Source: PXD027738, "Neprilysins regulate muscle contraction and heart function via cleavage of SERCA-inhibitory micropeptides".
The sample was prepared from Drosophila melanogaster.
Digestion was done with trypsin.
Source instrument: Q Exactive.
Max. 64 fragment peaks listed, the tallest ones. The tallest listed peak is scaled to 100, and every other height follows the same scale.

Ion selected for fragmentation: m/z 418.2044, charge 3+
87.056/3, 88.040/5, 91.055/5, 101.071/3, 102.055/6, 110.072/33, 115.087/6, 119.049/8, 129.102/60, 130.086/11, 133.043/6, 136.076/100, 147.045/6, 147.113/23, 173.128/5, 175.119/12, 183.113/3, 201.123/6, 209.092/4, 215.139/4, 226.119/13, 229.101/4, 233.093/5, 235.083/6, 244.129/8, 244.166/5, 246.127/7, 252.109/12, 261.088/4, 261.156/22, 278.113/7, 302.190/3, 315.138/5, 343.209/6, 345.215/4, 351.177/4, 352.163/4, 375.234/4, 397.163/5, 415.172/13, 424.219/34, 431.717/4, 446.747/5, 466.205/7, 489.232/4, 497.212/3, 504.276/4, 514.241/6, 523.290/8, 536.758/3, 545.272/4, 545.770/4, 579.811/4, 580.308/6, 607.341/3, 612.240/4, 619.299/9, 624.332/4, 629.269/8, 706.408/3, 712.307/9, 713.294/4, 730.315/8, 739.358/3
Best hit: YNHVDTVYNK
Est. probability: 99%
Runners-up: n/a
PTMs: none | Formula: C56H81N15O18 | Error: +2.4 ppm | Backbone bonds with an ion: 9 of 9 | Protein match: Bromodomain containing 7/9 (Brd7-9, Q9VLX2) | Protein positions: 354-363 | Order not shown by the fragments: none
Explained peaks: 147.113: y1+, 261.156: y2+, 424.219: y3+, 523.290: y4+, 624.332: y5+, 739.358: y6+, 545.272: y9++, 278.113: b2+, 415.172: b3+, 514.241: b4+, 629.269: b5+, 315.138: b5++, 730.315: b6+, 129.102: y1-H2O+, 130.086: y1-NH3+, 244.129: y2-NH3+, 536.758: y9-NH3++, 261.088: b2-NH3+, 397.163: b3-H2O+, 497.212: b4-NH3+, 612.240: b5-NH3+, 712.307: b6-H2O+, 713.294: b6-NH3+, 173.128: TV-CO internal, 183.113: TV-H2O internal, 201.123: TV internal, 252.109: NH internal, 351.177: NHV internal, 352.163: HVD internal, 466.205: NHVD internal, 87.056: N immonium, 88.040: D immonium, 110.072: H immonium, 136.076: Y immonium, 545.770: y9++ isotope